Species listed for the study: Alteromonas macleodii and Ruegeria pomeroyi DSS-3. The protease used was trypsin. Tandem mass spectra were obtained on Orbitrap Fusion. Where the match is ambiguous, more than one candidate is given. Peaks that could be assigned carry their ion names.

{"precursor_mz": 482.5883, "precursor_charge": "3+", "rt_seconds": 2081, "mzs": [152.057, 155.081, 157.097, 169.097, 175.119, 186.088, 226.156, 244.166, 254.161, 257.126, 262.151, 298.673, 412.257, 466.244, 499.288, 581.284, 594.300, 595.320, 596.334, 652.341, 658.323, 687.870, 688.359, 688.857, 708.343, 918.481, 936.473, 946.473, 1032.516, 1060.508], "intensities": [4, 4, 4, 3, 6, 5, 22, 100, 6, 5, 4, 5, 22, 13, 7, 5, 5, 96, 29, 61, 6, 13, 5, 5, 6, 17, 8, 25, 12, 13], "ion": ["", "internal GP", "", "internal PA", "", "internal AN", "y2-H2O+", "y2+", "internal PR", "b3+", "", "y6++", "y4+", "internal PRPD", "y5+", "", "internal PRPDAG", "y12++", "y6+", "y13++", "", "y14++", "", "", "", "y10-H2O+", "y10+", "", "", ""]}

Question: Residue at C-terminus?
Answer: Residue: lysine (K).

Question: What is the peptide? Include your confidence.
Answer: AANPRPDAGPSPAPK - 99%

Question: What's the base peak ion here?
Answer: m/z 244.166 is y2+: the last 2 residues (PK), charge 1+.

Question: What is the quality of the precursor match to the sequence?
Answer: Theory gives m/z 482.5880; the error is then +0.5 ppm.

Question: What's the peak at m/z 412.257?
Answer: m/z 412.257 represents y4+, namely the last 4 residues (PAPK), charge 1+.